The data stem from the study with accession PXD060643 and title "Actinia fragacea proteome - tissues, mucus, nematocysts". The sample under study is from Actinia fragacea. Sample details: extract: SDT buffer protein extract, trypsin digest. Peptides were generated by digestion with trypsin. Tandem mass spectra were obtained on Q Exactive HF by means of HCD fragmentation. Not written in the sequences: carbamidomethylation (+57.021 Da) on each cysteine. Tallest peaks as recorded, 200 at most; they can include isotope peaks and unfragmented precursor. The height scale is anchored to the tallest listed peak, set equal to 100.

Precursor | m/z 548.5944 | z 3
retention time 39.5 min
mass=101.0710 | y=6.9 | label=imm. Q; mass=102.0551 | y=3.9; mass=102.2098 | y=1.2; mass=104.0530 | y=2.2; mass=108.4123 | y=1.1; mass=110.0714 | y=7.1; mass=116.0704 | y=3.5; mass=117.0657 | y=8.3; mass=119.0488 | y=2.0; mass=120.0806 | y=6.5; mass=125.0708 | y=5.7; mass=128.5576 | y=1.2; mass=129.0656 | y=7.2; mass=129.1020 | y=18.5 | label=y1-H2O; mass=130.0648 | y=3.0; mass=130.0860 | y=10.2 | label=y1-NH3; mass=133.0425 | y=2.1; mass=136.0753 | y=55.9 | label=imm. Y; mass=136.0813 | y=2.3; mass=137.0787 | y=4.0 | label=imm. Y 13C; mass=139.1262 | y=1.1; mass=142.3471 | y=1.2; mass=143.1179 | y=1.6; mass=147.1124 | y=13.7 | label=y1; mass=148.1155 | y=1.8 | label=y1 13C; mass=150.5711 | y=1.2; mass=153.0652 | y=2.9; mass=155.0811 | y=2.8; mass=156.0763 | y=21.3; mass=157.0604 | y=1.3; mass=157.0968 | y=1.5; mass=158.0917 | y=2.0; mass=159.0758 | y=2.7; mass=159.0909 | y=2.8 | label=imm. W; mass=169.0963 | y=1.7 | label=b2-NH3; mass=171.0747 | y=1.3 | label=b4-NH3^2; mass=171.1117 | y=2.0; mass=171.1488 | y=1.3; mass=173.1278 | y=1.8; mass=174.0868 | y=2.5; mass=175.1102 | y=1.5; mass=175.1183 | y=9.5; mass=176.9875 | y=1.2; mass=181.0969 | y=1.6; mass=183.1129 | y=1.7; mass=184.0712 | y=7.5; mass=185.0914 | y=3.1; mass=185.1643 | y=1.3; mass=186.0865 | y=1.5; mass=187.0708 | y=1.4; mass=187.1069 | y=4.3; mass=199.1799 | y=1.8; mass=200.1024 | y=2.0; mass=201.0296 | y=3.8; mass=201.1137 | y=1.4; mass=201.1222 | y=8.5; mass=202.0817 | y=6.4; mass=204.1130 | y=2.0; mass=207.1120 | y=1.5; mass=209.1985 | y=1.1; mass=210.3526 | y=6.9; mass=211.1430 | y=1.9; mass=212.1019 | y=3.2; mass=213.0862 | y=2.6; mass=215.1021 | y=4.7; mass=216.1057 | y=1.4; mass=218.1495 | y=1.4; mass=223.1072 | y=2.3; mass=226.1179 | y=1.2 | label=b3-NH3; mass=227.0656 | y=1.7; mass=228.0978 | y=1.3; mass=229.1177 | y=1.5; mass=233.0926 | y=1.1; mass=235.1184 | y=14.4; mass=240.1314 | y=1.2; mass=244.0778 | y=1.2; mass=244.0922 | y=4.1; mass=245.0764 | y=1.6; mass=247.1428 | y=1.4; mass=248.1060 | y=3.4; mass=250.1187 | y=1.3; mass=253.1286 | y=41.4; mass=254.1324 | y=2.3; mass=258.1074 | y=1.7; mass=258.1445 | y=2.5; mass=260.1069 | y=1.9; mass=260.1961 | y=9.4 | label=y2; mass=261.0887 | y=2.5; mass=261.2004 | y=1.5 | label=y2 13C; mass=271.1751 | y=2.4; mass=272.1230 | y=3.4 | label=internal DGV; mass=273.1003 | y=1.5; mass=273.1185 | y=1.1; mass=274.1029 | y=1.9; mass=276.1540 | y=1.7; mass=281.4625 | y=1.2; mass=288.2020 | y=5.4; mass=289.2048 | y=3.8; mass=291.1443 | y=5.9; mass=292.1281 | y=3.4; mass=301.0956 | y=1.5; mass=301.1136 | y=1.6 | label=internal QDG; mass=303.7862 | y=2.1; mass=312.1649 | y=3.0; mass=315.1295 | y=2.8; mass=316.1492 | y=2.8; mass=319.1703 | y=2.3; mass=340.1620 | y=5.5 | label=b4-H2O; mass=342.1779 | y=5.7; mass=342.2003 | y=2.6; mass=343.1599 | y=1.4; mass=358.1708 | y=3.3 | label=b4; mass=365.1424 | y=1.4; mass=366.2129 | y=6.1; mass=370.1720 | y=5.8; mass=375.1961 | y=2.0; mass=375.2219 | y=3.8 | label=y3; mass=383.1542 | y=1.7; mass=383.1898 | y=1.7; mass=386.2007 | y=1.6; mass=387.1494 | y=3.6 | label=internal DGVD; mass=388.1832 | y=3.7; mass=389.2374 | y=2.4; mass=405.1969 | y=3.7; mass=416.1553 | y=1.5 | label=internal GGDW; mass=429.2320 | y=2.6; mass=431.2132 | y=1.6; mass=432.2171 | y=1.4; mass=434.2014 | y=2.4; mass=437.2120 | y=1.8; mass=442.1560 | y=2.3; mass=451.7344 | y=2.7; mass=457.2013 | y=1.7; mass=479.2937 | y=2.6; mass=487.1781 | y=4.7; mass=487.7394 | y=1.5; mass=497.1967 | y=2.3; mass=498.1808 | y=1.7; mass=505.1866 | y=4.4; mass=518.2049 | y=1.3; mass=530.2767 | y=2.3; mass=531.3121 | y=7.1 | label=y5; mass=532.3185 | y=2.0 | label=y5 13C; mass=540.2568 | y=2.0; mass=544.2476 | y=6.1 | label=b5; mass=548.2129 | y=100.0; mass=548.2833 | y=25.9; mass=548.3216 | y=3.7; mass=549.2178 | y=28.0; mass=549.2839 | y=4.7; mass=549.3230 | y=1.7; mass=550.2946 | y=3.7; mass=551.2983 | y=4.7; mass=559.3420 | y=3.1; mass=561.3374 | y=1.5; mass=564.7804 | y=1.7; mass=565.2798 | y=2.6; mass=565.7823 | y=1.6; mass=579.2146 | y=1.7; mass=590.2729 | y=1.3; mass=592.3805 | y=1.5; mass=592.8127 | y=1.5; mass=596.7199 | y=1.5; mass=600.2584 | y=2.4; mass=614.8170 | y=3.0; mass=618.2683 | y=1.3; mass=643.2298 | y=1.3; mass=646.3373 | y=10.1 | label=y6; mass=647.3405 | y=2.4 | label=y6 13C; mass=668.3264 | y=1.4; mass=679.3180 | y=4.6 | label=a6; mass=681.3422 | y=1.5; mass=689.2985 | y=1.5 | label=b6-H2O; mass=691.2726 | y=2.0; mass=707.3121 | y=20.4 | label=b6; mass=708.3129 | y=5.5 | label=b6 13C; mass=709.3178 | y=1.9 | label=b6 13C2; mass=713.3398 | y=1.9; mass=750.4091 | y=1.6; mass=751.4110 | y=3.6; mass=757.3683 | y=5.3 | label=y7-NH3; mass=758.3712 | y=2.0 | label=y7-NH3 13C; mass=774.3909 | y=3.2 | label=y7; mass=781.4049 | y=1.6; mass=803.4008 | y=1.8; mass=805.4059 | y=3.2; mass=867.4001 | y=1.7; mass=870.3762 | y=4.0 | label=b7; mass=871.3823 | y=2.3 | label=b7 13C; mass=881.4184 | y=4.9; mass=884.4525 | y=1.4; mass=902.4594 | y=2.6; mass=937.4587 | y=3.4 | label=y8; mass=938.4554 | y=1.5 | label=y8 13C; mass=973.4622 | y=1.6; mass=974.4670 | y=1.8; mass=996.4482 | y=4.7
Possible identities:
* KGGDWYYQDGVDIK [99%]
Modifications: none
Calculated mass: 1642.7627 Da
Share of listed intensity explained: 27%
Bond coverage: 9 of 13
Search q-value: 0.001
Protein: Uncharacterized protein LOC116288480 isoform X1 (LOC116288480, A0A6P8H6L8)
Observed mass: 1642.761 Da
Order not shown by the fragments: K1-D4, G10-V11